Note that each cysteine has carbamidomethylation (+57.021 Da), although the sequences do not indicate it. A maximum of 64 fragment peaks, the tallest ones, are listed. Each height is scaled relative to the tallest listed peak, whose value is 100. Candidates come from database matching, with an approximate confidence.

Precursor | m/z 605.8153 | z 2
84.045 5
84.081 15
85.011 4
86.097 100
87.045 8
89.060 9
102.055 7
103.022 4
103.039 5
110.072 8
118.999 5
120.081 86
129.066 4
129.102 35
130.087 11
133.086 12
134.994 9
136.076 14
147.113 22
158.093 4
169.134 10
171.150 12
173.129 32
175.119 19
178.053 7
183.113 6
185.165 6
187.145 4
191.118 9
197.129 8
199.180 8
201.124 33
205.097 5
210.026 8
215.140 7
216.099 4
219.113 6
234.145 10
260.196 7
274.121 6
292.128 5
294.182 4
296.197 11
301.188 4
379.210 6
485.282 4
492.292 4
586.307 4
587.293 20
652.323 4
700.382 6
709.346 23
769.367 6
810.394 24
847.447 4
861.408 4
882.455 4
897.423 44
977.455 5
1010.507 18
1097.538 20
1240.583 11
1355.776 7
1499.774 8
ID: ISLSTGCLGFR (prob. 99%)
Modifications: only the fixed ones
Monoisotopic mass: 1209.6176 Da
Intensity explained: 54%
Cleavages seen: 9 of 10
Neutral mass: 1209.616 Da
Stretches of unproven order: G9-F10
Peaks accounted for: 175.119 = y1, 379.210 = y3, 492.292 = y4, 652.323 = y5, 709.346 = y6, 810.394 = y7, 897.423 = y8, 1010.507 = y9, 1097.538 = y10, 201.124 = b2, 158.093 = y1-NH3, 183.113 = b2-H2O, 296.197 = b3-H2O, 173.129 = a2, 205.097 = internal-GF, 274.121 = internal-CL, 86.097 = Imm-L/I, 120.081 = Imm-F

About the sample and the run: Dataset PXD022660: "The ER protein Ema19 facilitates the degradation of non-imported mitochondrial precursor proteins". The study covers Chlamydomonas reinhardtii and Saccharomyces cerevisiae. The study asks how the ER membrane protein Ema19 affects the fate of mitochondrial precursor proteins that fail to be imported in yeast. Recorded for this sample: material: cell lysate; medium: full medium with 2% glucose; extract: GFP-Trap co-immunoprecipitation, on-bead tryptic digest. Cleaved with trypsin. Instrument used: Q Exactive HF. The peak lists were processed by MaxQuant, which moves fragments of known charge to their 1+ m/z.